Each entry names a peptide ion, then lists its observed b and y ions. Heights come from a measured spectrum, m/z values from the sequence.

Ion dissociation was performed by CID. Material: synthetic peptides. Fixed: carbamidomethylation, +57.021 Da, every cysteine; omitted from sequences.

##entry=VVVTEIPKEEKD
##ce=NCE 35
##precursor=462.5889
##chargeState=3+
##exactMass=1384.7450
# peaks
134.045 [1][y1] 199.144 [7][b2] 262.140 [1][y2] 298.213 [1][b3]
324.664 [1][y5++] 373.190 [1][y6++] 391.182 [1][y3] 399.260 [1][b4]
429.732 [1][y7++] 433.771 [1][b8++] 494.253 [1][y8++] 498.292 [1][b9++]
520.225 [1][y4] 528.303 [1][b5] 544.777 [5][y9++] 562.814 [1][b10++]
594.311 [100][y10++] 626.861 [1][b11++] 641.387 [1][b6] 643.846 [6][y11++]
738.440 [1][b7] 745.373 [1][y6] 858.457 [1][y7] 987.499 [1][y8]
1088.547 [1][y9] 1124.620 [1][b10]

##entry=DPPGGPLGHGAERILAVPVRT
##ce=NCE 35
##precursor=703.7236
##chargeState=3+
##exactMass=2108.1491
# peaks
213.087 [1][b2] 276.167 [1][y2] 286.182 [1][y5++] 310.140 [2][b3]
367.161 [1][b4] 378.242 [1][y7++] 424.183 [2][b5] 434.784 [1][y8++]
472.288 [3][y4] 512.835 [5][y9++] 521.235 [1][b6] 543.254 [1][b12++]
571.356 [2][y5] 577.356 [1][y10++] 612.875 [3][y11++] 621.305 [2][b13++]
641.385 [5][y12++] 642.393 [7][y6] 677.847 [2][b14++] 709.915 [3][y13++]
734.389 [5][b15++] 738.426 [9][y14++] 755.477 [3][y7] 769.907 [2][b16++]
819.442 [3][b17++] 828.400 [2][b9] 843.494 [20][y16++] 868.561 [2][y8]
872.005 [10][y17++] 885.421 [1][b10] 900.516 [49][y18++] 949.042 [100][y19++]
956.458 [1][b11] 995.553 [1][b20++] 997.568 [1][y20++] 1024.663 [1][y9]
1085.501 [1][b12]

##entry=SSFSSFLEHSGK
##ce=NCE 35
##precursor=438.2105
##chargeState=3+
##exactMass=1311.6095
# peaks
146.087 [1][y3++] 147.113 [3][y1] 175.071 [7][b2] 204.134 [1][y2]
214.616 [1][y4++] 279.138 [1][y5++] 291.166 [1][y3] 322.140 [1][b3]
335.680 [1][y6++] 409.172 [2][b4] 409.214 [2][y7++] 428.225 [2][y4]
452.730 [4][y8++] 496.204 [14][b5] 496.246 [14][y9++] 511.733 [1][b9++]
555.249 [1][b10++] 557.268 [2][y5] 569.780 [100][y10++] 583.759 [1][b11++]
613.296 [7][y11++] 643.272 [1][b6] 670.352 [1][y6] 756.356 [1][b7]
817.420 [1][y7] 885.399 [1][b8] 904.452 [1][y8] 991.484 [1][y9]

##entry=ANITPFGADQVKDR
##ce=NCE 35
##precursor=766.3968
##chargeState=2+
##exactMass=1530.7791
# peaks
290.146 [2][y2] 299.171 [5][b3] 400.219 [14][b4] 416.220 [1][y7++]
418.241 [3][y3] 497.272 [1][b5] 517.309 [3][y4] 518.265 [4][y9++]
566.791 [53][y10++] 617.315 [37][y11++] 644.340 [14][b6] 645.368 [18][y5]
673.857 [17][y12++] 701.362 [4][b7] 730.878 [5][y13++] 760.395 [4][y6]
831.432 [13][y7] 887.426 [6][b9] 888.453 [18][y8] 1015.484 [1][b10]
1035.522 [5][y9] 1114.553 [5][b11] 1132.575 [100][y10] 1233.622 [12][y11]
1242.648 [1][b12] 1346.706 [1][y12] 1357.675 [6][b13]

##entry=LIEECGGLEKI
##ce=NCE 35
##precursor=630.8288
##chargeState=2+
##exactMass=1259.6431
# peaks
227.175 [18][b2] 260.197 [18][y2] 280.176 [1][y5++] 356.218 [8][b3]
388.702 [1][y7++] 389.239 [8][y3] 453.223 [1][y8++] 485.261 [16][b4]
502.324 [6][y4] 517.745 [20][y9++] 559.345 [5][y5] 565.282 [19][b10++]
574.287 [12][y10++] 616.366 [17][y6] 645.291 [12][b5] 702.313 [2][b6]
759.334 [5][b7] 776.397 [22][y7] 872.418 [16][b8] 905.440 [31][y8]
1001.461 [68][b9] 1034.482 [100][y9] 1129.556 [10][b10] 1147.566 [3][y10]

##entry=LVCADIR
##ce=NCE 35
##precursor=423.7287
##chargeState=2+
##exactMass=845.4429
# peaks
213.160 [37][b2] 237.637 [1][y4++] 288.203 [49][y2] 317.652 [41][y5++]
367.187 [8][y6++] 373.190 [19][b3] 403.230 [6][y3] 444.228 [2][b4]
474.267 [23][y4] 559.254 [31][b5] 634.298 [100][y5] 672.339 [1][b6]
733.366 [4][y6]

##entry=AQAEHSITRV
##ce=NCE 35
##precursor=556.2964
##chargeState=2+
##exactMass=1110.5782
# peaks
200.103 [30][b2] 269.124 [1][b5++] 271.140 [22][b3] 274.187 [9][y2]
288.179 [1][y5++] 356.709 [24][y6++] 375.235 [25][y3] 400.183 [15][b4]
421.230 [3][y7++] 456.749 [97][y8++] 488.319 [31][y4] 497.757 [98][b9++]
520.778 [14][y9++] 537.242 [38][b5] 575.351 [76][y5] 624.274 [13][b6]
712.410 [100][y6] 737.358 [12][b7] 838.405 [6][b8] 841.453 [38][y7]
912.490 [75][y8] 1040.548 [1][y9]

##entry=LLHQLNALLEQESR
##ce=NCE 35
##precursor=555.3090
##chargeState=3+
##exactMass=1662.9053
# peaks
175.119 [3][y1] 227.175 [2][b2] 260.130 [3][y4++] 262.151 [14][y2]
303.192 [1][b5++] 324.651 [7][y5++] 360.214 [2][b6++] 364.234 [2][b3]
381.193 [37][y6++] 391.194 [22][y3] 395.732 [12][b7++] 437.735 [7][y7++]
452.274 [90][b8++] 473.254 [4][y8++] 492.293 [3][b4] 508.816 [93][b9++]
519.252 [47][y4] 530.275 [2][y9++] 573.338 [30][b10++] 586.817 [1][y10++]
605.377 [2][b5] 637.367 [20][b11++] 648.295 [100][y5] 650.846 [1][y11++]
701.888 [37][b12++] 719.376 [6][y12++] 719.420 [6][b6] 745.404 [20][b13++]
761.379 [78][y6] 775.918 [6][y13++] 790.457 [23][b7] 874.463 [6][y7]
903.541 [38][b8] 945.500 [1][y8] 1016.625 [9][b9] 1145.668 [3][b10]
1273.726 [1][b11]

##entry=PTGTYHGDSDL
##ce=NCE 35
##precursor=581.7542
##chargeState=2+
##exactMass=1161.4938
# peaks
199.108 [5][b2] 247.129 [3][y2] 256.129 [1][b3] 329.153 [1][b6++]
334.161 [2][y3] 357.177 [5][b4] 357.664 [1][b7++] 415.177 [6][b8++]
454.193 [1][y8++] 458.693 [7][b9++] 506.209 [6][y5] 516.207 [100][b10++]
520.240 [3][b5] 643.268 [12][y6] 657.299 [22][b6] 714.321 [2][b7]
806.332 [4][y7] 829.348 [12][b8] 907.379 [1][y8] 916.380 [4][b9]
964.401 [27][y9] 1031.406 [5][b10] 1065.448 [9][y10]